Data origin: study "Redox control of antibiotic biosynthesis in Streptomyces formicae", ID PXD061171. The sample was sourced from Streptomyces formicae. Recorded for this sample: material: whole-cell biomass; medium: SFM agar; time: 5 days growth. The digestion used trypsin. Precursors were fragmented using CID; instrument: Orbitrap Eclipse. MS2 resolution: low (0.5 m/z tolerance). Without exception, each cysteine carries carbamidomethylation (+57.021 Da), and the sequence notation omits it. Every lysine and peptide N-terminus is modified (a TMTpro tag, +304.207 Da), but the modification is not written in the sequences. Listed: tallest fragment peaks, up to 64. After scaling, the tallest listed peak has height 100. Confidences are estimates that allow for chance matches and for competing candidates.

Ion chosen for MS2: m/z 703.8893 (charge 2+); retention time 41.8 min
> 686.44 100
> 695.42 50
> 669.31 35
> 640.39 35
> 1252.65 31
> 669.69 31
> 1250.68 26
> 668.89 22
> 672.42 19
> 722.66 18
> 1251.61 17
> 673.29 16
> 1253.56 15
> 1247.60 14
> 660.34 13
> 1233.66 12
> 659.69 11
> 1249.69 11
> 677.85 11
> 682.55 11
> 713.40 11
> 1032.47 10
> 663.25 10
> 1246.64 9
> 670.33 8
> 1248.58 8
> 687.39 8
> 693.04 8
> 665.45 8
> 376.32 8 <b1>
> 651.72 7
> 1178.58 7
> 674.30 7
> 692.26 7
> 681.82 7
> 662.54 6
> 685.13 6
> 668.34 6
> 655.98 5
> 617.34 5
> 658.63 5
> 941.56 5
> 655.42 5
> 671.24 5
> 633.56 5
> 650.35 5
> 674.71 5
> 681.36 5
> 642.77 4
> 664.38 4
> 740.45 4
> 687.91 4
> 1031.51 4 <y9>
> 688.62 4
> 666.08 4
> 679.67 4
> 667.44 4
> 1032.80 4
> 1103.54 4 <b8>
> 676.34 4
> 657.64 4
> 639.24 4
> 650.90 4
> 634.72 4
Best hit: AGHTVAVYER, probability 0.55; anything else, probability 0.45
Precursor neutral mass: 1405.764 Da